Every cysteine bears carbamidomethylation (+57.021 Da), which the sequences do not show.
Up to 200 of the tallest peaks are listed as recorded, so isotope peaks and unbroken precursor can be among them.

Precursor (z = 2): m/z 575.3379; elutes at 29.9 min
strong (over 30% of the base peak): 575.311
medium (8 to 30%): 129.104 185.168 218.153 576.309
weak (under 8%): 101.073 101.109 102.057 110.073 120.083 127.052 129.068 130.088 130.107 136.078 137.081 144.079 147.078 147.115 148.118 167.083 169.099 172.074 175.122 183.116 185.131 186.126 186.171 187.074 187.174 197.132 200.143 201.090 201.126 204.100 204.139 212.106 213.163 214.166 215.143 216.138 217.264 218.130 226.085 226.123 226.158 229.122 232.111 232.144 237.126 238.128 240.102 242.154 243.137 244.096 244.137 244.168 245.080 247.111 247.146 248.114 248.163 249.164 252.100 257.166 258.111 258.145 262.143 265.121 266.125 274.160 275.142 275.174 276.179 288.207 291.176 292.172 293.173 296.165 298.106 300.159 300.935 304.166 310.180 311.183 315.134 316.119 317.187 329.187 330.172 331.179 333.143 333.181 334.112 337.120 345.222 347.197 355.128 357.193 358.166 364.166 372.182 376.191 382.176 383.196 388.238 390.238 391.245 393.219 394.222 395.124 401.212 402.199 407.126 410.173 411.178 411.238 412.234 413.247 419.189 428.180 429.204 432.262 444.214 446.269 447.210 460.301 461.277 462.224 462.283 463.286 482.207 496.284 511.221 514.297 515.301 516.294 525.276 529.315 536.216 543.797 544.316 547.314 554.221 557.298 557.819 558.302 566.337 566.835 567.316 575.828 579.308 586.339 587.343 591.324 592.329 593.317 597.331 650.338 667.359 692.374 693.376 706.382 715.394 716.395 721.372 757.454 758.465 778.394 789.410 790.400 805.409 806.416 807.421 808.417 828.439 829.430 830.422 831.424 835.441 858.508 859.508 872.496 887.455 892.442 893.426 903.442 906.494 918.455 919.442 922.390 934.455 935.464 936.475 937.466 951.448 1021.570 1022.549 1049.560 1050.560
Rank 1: KYTPLTTTPK
Chance of being right: 90%
Modifications: none
Theoretical neutral mass: 1148.6441 Da
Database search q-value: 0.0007
Protein match: Holliday junction resolvase RecU (recU, A0A2X0R377)
Neutral mass: 1148.661 Da
Order not fixed by the main ion series: P4-L5
Assignments: 129.104 y1-H2O, 147.115 y1, 757.454 y7, 858.508 y8, 244.168 y2, 136.078 Imm-Y, 1021.570 y9, 292.172 b2, 130.088 y1-NH3, 859.508 y8 iso1, 393.219 b3, 566.337 parent-H2O²⁺, 293.173 b2 iso1, 101.109 a1, 446.269 y4, 586.339 b5-NH3, 137.081 Imm-Y iso1, 130.107 y1-H2O iso1, 226.158 y2-H2O, 345.222 y3, 274.160 y5²⁺, 275.142 b2-NH3, 906.494 b8, 547.314 y5, 394.222 b3 iso1, 376.191 b3-NH3, 148.118 y1 iso1
Likely interfering peptide: VLENTEAVSGK, charge 2, m/z 573.81; its peaks: 213.163 b2, 390.238 y4, 461.277 y5, 557.298 b5, 934.455 y9

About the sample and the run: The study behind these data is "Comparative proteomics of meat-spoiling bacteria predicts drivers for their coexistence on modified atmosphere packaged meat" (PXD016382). Enzymatic digestion was performed using trypsin. Acquired on Q Exactive HF-X with HCD.